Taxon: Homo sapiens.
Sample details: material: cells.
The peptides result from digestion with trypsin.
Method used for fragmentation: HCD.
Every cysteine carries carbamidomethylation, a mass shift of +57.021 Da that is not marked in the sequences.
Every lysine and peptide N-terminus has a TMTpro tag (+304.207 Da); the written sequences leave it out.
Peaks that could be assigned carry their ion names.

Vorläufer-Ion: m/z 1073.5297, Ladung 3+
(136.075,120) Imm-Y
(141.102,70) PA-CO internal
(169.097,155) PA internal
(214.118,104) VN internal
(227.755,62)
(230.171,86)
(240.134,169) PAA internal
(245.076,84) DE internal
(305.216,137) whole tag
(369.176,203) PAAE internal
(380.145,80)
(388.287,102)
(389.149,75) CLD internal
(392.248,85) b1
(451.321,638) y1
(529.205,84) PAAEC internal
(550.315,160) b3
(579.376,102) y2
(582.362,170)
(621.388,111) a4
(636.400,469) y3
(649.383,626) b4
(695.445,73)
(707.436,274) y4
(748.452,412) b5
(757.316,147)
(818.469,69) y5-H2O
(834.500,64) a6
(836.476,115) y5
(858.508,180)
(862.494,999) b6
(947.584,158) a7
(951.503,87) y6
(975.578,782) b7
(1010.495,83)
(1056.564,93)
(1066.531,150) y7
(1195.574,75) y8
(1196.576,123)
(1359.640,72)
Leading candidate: STGVVNIPAAECLDEYEDDEAGQK
Confidence: almost certain, 99%
Runners-up: -
Elemental formula: C124[13C]14H218N30[15N]4O51S
Error: +2.8 ppm
Explained intensity: 84%
Backbone bonds with an ion: 14 of 23
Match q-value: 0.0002
Precursor neutral mass: 3217.567 Da